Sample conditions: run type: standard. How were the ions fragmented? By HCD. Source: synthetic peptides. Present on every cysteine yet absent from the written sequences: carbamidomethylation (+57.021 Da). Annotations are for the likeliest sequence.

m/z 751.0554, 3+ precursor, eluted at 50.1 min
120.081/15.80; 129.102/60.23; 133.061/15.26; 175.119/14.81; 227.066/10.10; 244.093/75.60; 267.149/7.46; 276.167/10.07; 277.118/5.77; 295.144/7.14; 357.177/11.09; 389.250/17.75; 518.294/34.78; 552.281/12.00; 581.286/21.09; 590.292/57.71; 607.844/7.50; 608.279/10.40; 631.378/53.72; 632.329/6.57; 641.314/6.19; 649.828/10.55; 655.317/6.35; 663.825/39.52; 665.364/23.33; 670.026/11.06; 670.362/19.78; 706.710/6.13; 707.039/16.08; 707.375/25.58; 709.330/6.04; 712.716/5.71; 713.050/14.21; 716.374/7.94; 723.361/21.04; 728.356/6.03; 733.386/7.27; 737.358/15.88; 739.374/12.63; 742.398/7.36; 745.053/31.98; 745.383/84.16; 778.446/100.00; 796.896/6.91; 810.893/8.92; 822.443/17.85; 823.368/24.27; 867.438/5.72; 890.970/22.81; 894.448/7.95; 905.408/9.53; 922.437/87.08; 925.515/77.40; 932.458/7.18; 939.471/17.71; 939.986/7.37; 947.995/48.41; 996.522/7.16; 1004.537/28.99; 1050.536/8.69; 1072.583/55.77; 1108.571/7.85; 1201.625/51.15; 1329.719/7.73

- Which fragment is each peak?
  175.119	y(1)+
276.167	y(2)+
389.250	y(3)+
518.294	y(4)+
631.378	y(5)+
778.446	y(6)+
925.515	y(7)+
1072.583	y(8)+
1201.625	y(9)+
1329.719	y(10)+
665.364	y(10)++
822.443	y(13)++
890.970	y(14)++
947.995	y(15)++
632.329	y(15)+++
1004.537	y(16)++
670.026	y(16)+++
712.716	y(17)+++
244.093	b(2)+
357.177	b(3)+
608.279	b(5)+
709.330	b(6)+
823.368	b(7)+
922.437	b(8)+
1050.536	b(9)+
590.292	b(10)++
663.825	b(11)++
737.358	b(12)++
810.893	b(13)++
867.438	b(14)++
227.066	b(2)-NH3+
905.408	b(8)-NH3+
581.286	b(10)-H2O++
655.317	b(11)-NH3++
728.356	b(12)-H2O++
894.448	a(8)+
745.053	p-H2O+++
745.383	p-NH3+++
267.149	internal-FF-CO
277.118	internal-EF
295.144	internal-FF
552.281	internal-KEFF
120.081	imm(F)
670.362	y(16)+++ iso1
713.050	y(17)+++ iso1

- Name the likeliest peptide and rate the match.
  DQINHTNVKEFFFLELTR
Posterior probability: 0.99